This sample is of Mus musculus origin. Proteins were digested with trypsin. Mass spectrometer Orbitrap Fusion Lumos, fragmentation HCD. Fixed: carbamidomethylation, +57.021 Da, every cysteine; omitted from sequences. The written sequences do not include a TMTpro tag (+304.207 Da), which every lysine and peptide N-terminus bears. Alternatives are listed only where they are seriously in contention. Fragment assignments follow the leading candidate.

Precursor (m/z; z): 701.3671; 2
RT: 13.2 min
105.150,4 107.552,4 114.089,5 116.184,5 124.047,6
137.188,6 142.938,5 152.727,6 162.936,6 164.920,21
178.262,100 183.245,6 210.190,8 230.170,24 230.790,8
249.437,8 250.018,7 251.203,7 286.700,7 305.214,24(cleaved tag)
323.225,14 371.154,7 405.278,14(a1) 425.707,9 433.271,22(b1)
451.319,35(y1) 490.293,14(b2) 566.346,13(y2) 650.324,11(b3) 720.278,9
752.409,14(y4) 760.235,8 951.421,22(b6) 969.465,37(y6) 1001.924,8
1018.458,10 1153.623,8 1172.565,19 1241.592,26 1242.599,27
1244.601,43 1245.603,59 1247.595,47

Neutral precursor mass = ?
Multiplying (m/z − 1.00728) by 2 gives a neutral mass of 1400.720 Da.

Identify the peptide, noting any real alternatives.
QGCGEDK
Est. probability: 99%

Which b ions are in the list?
b1, b2, b3 and b6.

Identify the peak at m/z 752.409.
That peak, m/z 752.409, is y4: the last 4 residues (GEDK), charge 1+.